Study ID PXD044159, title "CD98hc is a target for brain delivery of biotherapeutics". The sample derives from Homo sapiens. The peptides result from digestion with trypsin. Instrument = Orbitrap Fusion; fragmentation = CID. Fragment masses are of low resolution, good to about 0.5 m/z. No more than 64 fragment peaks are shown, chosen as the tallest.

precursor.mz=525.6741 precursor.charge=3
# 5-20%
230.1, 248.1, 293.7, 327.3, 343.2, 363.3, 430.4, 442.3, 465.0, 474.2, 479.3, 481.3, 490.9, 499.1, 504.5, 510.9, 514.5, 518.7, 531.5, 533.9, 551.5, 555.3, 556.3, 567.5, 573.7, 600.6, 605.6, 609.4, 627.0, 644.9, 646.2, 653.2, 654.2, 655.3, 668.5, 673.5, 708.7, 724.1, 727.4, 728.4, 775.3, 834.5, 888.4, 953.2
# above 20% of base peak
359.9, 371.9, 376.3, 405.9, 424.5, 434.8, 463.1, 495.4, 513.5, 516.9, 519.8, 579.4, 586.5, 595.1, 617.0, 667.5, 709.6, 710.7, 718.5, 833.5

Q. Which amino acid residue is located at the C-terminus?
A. Lysine (K).

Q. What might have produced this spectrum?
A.
#1 (tmt)-LVLYDRPLK(tmt)	99%

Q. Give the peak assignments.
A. 371.9: y4++; 495.4: b6++; 586.5: y3; 359.9: b4++; 833.5: b5; 617.0: y8++; 376.3: y1; 519.8: parent-H2O+++; 718.5: b4; 555.3: b3; 343.2: b1; 567.5: y7++; 442.3: b2; 600.6: b8++; 834.5: b5 isotope; 510.9: y6++

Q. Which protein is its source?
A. RNA-binding protein 15 (RBM15, Q96T37), residues 238 to 246.

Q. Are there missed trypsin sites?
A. None.

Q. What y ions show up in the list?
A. y1, y3, y4, y6, y7 and y8.